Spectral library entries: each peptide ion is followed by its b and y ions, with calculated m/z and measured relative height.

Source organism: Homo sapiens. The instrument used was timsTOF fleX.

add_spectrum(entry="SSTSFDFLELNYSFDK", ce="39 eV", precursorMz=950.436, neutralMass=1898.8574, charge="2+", peaks=[(409.208, 79, "y3+"), (510.219, 46, "b5+"), (625.246, 72, "b6+"), (659.304, 67, "y5+"), (772.315, 70, "b7+"), (773.346, 41, "y6+"), (885.399, 100, "b8+"), (886.430, 78, "y7+"), (1015.473, 41, "y8+"), (1128.557, 42, "y9+"), (1275.626, 68, "y10+"), (1390.652, 42, "y11+"), (1404.632, 35, "b12+")])

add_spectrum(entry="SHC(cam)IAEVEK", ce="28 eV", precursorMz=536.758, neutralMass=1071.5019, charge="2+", peaks=[(225.098, 100, "b2+"), (276.155, 66, "y2+"), (375.224, 32, "y3+"), (498.213, 40, "b4+"), (569.250, 91, "b5+"), (575.304, 67, "y5+"), (688.388, 38, "y6+"), (698.293, 66, "b6+"), (797.361, 96, "b7+"), (848.418, 80, "y7+"), (926.404, 13, "b8+")])

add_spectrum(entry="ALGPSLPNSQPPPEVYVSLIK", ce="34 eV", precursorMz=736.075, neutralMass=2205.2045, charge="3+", peaks=[(426.235, 9, "b5+"), (524.308, 15, "y9++"), (539.319, 49, "b6+"), (559.381, 10, "y5+"), (572.834, 26, "y10++"), (621.361, 100, "y11++"), (722.445, 15, "y6+"), (728.906, 21, "y13++"), (750.414, 13, "b8+"), (821.513, 6, "y7+"), (834.454, 24, "y15++"), (837.446, 6, "b9+"), (890.996, 15, "y16++"), (950.556, 11, "y8+"), (965.505, 23, "b10+"), (983.038, 23, "y18++"), (1047.609, 29, "y9+"), (1144.661, 24, "y10+"), (1241.714, 9, "y11+")])

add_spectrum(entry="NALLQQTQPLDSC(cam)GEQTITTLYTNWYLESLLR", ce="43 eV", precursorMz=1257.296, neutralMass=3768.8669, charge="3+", peaks=[(401.287, 44, "y3+"), (488.319, 70, "y4+"), (540.298, 8, "y8++"), (617.362, 9, "y5+"), (668.373, 80, "b6+"), (729.375, 81, "y11++"), (730.446, 33, "y6+"), (769.420, 72, "b7+"), (836.441, 65, "y13++"), (886.965, 58, "y14++"), (893.509, 58, "y7+"), (897.479, 52, "b8+"), (994.030, 58, "y16++"), (994.532, 53, "b9+"), (1079.588, 100, "y8+"), (1107.616, 35, "b10+"), (1193.631, 10, "y9+"), (1294.679, 49, "y10+"), (1457.742, 75, "y11+"), (1551.758, 53, "y26++"), (1570.826, 43, "y12+"), (1655.769, 19, "b15+"), (1671.874, 9, "y13+")])

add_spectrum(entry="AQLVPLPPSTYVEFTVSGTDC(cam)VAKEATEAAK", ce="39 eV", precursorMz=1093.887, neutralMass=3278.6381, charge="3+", peaks=[(313.187, 28, "b3+"), (412.255, 100, "b4+"), (509.308, 25, "b5+"), (622.392, 26, "b6+"), (1329.634, 22, "y25++"), (1434.702, 58, "y27++"), (1484.236, 13, "y28++")])

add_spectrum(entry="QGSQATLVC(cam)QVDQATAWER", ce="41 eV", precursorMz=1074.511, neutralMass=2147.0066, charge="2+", peaks=[(490.241, 48, "y3+"), (785.415, 38, "b8+"), (945.446, 11, "b9+"), (976.448, 34, "y8+"), (1075.517, 100, "y9+"), (1172.573, 7, "b11+"), (1203.575, 34, "y10+"), (1287.600, 22, "b12+"), (1363.606, 27, "y11+"), (1462.674, 9, "y12+")])

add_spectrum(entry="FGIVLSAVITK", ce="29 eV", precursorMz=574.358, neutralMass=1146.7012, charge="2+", peaks=[(318.181, 62, "b3+"), (361.245, 50, "y3+"), (531.350, 30, "y5+"), (618.382, 93, "y6+"), (731.466, 100, "y7+"), (830.535, 55, "y8+"), (943.619, 7, "y9+"), (1000.640, 52, "y10+")])

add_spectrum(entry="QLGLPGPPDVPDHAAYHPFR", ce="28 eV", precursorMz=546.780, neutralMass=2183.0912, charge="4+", peaks=[(299.171, 39, "b3+"), (322.187, 45, "y2+"), (412.255, 79, "b4+"), (419.240, 67, "y3+"), (499.751, 94, "y8++"), (556.299, 38, "y4+"), (566.330, 24, "b6+"), (605.791, 62, "y10++"), (655.325, 55, "y11++"), (663.382, 13, "b7+"), (712.839, 69, "y12++"), (719.362, 35, "y5+"), (761.365, 67, "y13++"), (790.399, 20, "y6+"), (809.892, 53, "y14++"), (838.402, 100, "y15++"), (861.437, 39, "y7+"), (886.929, 31, "y16++"), (998.495, 39, "y8+"), (1113.522, 27, "y9+"), (1210.575, 16, "y10+")])

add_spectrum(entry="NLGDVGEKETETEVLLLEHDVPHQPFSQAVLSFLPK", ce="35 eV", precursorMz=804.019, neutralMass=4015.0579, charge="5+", peaks=[(228.134, 64, "b2+"), (244.166, 27, "y2+"), (357.250, 32, "y3+"), (400.183, 21, "b4+"), (402.255, 36, "y7++"), (499.251, 17, "b5+"), (504.318, 30, "y4+"), (586.775, 57, "b11++"), (591.350, 23, "y5+"), (667.379, 37, "y12++"), (685.315, 19, "b7+"), (701.820, 30, "b13++"), (704.434, 100, "y6+"), (751.354, 25, "b14++"), (803.503, 38, "y7+"), (848.464, 27, "y15++"), (874.540, 28, "y8+"), (942.453, 27, "b9+"), (955.512, 19, "y17++"), (985.502, 33, "b18++"), (1002.598, 25, "y9+"), (1024.042, 20, "y18++"), (1088.563, 31, "y19++"), (1145.105, 15, "y20++"), (1278.135, 31, "b23++"), (1333.751, 10, "y12+")])

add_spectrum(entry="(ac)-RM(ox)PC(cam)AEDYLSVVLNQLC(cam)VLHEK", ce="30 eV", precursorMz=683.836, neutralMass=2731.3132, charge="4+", peaks=[(276.155, 64, "y2+"), (413.214, 73, "y3+"), (459.676, 68, "b7++"), (513.774, 73, "y8++"), (526.298, 36, "y4+"), (570.795, 62, "y9++"), (625.367, 85, "y5+"), (627.337, 72, "y10++"), (676.871, 87, "y11++"), (726.406, 56, "y12++"), (740.334, 37, "b12++"), (769.922, 40, "y13++"), (785.397, 100, "y6+"), (826.464, 31, "y14++"), (898.482, 32, "y7+"), (907.995, 66, "y15++"), (918.344, 23, "b7+"), (965.509, 58, "y16++"), (1026.540, 40, "y8+"), (1065.549, 82, "y18++"), (1140.583, 8, "y9+"), (1253.667, 8, "y10+"), (1352.735, 29, "y11+")])

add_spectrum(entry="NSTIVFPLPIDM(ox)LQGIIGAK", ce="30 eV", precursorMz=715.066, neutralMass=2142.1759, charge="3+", peaks=[(416.214, 58, "b4+"), (515.282, 68, "b5+"), (558.361, 57, "y6+"), (636.355, 65, "y12++"), (662.351, 31, "b6+"), (686.420, 60, "y7+"), (692.897, 15, "y13++"), (741.423, 88, "y14++"), (759.404, 68, "b7+"), (799.504, 100, "y8+"), (814.958, 62, "y15++"), (864.492, 61, "y16++"), (872.488, 43, "b8+"), (921.034, 52, "y17++"), (946.539, 58, "y9+"), (1061.566, 66, "y10+"), (1082.625, 32, "b10+"), (1271.703, 21, "y12+")])

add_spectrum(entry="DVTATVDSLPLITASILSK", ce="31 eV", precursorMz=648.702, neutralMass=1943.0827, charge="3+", peaks=[(215.103, 32, "b2+"), (316.150, 79, "b3+"), (347.229, 47, "y3+"), (387.187, 12, "b4+"), (416.761, 32, "y8++"), (460.313, 29, "y4+"), (488.235, 64, "b5+"), (521.829, 59, "y10++"), (547.345, 67, "y5+"), (578.371, 54, "y11++"), (587.304, 40, "b6+"), (618.382, 98, "y6+"), (702.330, 29, "b7+"), (719.430, 100, "y7+"), (789.362, 27, "b8+"), (832.514, 98, "y8+"), (902.447, 30, "b9+"), (945.598, 39, "y9+"), (999.499, 38, "b10+"), (1042.651, 80, "y10+"), (1112.583, 43, "b11+"), (1155.735, 30, "y11+"), (1242.767, 23, "y12+")])

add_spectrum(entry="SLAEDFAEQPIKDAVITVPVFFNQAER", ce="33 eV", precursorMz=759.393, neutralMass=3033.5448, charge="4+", peaks=[(401.203, 82, "b4+"), (456.222, 60, "y7++"), (503.257, 51, "y4+"), (516.230, 41, "b5+"), (554.283, 69, "y9++"), (603.817, 41, "y10++"), (617.300, 100, "y5+"), (710.883, 55, "y12++"), (722.851, 7, "b13++"), (734.336, 51, "b7+"), (758.370, 65, "b14++"), (764.369, 89, "y6+"), (807.904, 58, "b15++"), (863.378, 24, "b8+"), (911.437, 59, "y7+"), (914.970, 82, "b17++"), (1010.505, 32, "y8+"), (1107.558, 75, "y9+"), (1206.627, 17, "y10+"), (1307.674, 38, "y11+"), (1515.733, 15, "b14+")])